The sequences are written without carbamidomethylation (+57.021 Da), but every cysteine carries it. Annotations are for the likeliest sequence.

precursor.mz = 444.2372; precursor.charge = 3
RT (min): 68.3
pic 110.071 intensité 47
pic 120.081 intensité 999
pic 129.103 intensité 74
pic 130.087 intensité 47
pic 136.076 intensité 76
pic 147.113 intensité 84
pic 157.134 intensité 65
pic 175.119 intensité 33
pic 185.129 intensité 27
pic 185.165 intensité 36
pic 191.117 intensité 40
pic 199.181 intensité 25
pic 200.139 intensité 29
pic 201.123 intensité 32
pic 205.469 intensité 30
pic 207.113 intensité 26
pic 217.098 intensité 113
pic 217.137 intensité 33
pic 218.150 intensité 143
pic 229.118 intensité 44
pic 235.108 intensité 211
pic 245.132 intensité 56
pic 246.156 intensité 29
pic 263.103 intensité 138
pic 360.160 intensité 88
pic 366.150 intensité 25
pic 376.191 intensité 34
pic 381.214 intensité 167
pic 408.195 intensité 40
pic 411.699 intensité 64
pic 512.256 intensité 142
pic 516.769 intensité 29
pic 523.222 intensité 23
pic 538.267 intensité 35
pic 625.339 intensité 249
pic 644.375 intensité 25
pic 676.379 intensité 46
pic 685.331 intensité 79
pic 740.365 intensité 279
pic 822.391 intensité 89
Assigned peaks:
imm. H	110.071
imm. F	120.081
imm. Y	136.076
a2	157.134
y1	175.119
b2	185.129
y2	246.156
y6²⁺	411.699
y8²⁺	516.769
y4	538.267
y5	685.331
y6	822.391
Suggested sequence: LANPLHFYEAR (99%)
Chemical formula: C62H91N17O16
Calculated mass: 1329.6830 Da
Explained intensity: 41%
Cleavages seen: 7 of 10
Species: Homo sapiens
Measured neutral mass: 1329.690 Da
Residues the ladder does not order: L1-A2, P4-L5, Y8-E9

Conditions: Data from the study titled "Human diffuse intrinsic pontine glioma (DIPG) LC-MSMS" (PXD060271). The specimen is from Homo sapiens. The study examines how H3.3K27M oncohistones drive CREB5/ID1 expression to sustain stem-like states in diffuse intrinsic pontine glioma (DIPG) cells, and how CREB5 works with the chromatin remodeler BRG1. This dataset is an anti-Flag immunoprecipitation mass spectrometry experiment in DIPG cells, comparing a Flag-tagged bait with an empty vector control. Conditions of this sample: material: cells; extract: anti-Flag immunoprecipitation. Digestion enzyme: trypsin. MS2 spectra: HCD, acquired on Q Exactive HF.